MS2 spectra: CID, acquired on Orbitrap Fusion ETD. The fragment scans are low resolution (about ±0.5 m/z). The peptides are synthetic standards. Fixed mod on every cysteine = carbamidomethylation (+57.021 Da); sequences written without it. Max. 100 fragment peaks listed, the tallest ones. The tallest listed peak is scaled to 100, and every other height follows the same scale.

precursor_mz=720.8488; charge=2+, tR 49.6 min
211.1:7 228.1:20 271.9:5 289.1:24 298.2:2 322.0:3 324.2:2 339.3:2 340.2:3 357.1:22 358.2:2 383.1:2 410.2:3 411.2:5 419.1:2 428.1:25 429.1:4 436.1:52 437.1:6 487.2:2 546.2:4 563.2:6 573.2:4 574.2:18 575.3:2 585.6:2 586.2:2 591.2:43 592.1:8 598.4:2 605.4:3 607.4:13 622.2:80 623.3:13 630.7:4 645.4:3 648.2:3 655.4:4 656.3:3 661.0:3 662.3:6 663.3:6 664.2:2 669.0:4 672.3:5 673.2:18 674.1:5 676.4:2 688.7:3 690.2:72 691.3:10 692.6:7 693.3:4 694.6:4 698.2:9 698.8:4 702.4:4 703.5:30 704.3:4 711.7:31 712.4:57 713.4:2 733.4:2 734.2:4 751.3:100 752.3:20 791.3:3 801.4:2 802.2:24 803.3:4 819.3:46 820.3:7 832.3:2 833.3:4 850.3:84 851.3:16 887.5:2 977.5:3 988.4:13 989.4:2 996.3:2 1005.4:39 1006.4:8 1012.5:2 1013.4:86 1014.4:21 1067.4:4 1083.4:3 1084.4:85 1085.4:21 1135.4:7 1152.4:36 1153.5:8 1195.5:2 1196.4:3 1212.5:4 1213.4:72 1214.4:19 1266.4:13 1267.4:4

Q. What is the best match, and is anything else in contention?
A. NLEAYVEWFNR (confidence 99%)

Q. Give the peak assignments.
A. y2 at 289.1, y3 at 436.1, y4 at 622.2, y5 at 751.3, y6 at 850.3, y7 at 1013.4, y8 at 1084.4, y9 at 1213.4, y9++ at 607.4, b2 at 228.1, b3 at 357.1, b4 at 428.1, b5 at 591.2, b6 at 690.2, b7 at 819.3, b8 at 1005.4, b9 at 1152.4, b10 at 1266.4, y3-NH3 at 419.1, y5-NH3 at 734.2, y6-H2O at 832.3, y6-NH3 at 833.3, y7-NH3 at 996.3, y8-NH3 at 1067.4, y9-H2O at 1195.5, y9-NH3 at 1196.4, b2-NH3 at 211.1, b3-NH3 at 340.2, b4-H2O at 410.2, b4-NH3 at 411.2, b5-H2O at 573.2, b5-NH3 at 574.2, b6-H2O at 672.3, b6-NH3 at 673.2, b7-H2O at 801.4, b7-NH3 at 802.2, b8-NH3 at 988.4, b9-NH3 at 1135.4, a5 at 563.2, a7 at 791.3, p-H2O++ at 711.7, b3 iso1 at 358.2, b4 iso1 at 429.1, y3 iso1 at 437.1, b5-NH3 iso1 at 575.3, b5 iso1 at 592.1, y4 iso1 at 623.3, b6-NH3 iso1 at 674.1, b6 iso1 at 691.3, y5 iso1 at 752.3, b7-NH3 iso1 at 803.3, b7 iso1 at 820.3, y6 iso1 at 851.3, b8-NH3 iso1 at 989.4, b8 iso1 at 1006.4, y7 iso1 at 1014.4, y8 iso1 at 1085.4, b9 iso1 at 1153.5, y9 iso1 at 1214.4, b10 iso1 at 1267.4

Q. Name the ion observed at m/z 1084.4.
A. That's y8 at m/z 1084.4, in other words the last 8 residues (AYVEWFNR), charge 1+.